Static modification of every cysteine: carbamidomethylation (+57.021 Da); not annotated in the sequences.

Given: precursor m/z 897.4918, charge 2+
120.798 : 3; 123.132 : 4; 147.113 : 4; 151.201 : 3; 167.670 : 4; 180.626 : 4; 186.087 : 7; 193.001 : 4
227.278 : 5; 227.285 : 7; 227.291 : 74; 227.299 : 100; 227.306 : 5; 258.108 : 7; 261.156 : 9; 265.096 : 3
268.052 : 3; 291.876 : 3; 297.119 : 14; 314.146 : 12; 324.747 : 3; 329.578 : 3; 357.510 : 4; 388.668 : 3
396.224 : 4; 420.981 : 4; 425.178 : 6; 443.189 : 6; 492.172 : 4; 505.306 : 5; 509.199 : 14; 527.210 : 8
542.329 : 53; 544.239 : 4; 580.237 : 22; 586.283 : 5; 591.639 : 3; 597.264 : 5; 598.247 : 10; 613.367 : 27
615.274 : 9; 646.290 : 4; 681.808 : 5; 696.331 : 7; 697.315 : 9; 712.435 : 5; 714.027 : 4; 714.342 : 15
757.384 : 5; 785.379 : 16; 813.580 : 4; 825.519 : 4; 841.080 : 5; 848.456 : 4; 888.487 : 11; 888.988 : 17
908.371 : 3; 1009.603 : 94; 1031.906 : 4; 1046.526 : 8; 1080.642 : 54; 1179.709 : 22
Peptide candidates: {"QGQETAVAPSLVAPALNK": 0.99}
Formula: C78H132N22O26
Matched intensity: 58%
Bond coverage: 13 of 17
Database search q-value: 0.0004
Organism: Homo sapiens
Neutral mass: 1792.969 Da
Residues whose order the peaks leave open: Q1-G2, P9-S10, P14-L16
Fragment matches:
1009.603 y10+
1080.642 y11+
542.329 y5+
613.367 y6+
1179.709 y12+
888.988 prec-H2O++ 13C
785.379 b8+
714.342 b7+
297.119 b3-NH3+
314.146 b3+
888.487 prec-H2O++
598.247 b6-NH3+
615.274 b6+
261.156 y2+
697.315 b7-NH3+
527.210 b5-NH3+
258.108 internal QE
696.331 b7-H2O+
186.087 b2+
425.178 b4-H2O+
443.189 b4+
712.435 y7+
505.306 y10++
597.264 b6-H2O+
757.384 a8+
825.519 y8+
396.224 internal PALN
147.113 y1+
544.239 b5+

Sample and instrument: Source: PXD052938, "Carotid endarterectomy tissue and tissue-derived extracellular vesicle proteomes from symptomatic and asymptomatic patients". The biological material was derived from Homo sapiens. Carotid endarterectomy specimens from symptomatic and asymptomatic patients were dissected into the maximally diseased plaque zone and adjacent marginal zones. Extracellular vesicles were isolated from each region and profiled by label-free proteomics alongside a subset of intact tissues. The aim is to see how the plaque vesicle proteome differs by symptom status and tissue region. Cleaved with trypsin. Mass spectrometer Orbitrap Exploris 480, fragmentation HCD.